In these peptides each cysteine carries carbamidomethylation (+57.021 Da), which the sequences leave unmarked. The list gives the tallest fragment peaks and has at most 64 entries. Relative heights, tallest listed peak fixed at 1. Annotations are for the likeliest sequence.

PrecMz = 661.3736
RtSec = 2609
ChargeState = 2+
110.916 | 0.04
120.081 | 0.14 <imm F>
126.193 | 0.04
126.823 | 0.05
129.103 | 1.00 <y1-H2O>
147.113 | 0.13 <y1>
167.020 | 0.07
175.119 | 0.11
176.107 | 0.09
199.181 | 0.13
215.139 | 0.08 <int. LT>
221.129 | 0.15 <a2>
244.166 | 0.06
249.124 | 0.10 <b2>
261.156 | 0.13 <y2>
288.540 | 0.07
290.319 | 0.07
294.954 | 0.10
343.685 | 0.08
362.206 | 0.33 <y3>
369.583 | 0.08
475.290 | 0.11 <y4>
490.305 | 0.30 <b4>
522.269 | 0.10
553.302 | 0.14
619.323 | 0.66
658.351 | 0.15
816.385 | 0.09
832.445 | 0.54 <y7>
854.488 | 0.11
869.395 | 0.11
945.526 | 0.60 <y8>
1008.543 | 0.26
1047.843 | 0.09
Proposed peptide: FTKLEEVLTNK, 99%
Modified residues: none
Chemical formula: C60H100N14O19
Calculated mass: 1320.7289 Da
Intensity explained: 57%
Neutral mass: 1320.733 Da
Order not shown by the fragments: F1-T2, E5-V7

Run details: Sample origin: Homo sapiens. The spectra were recorded with HCD fragmentation.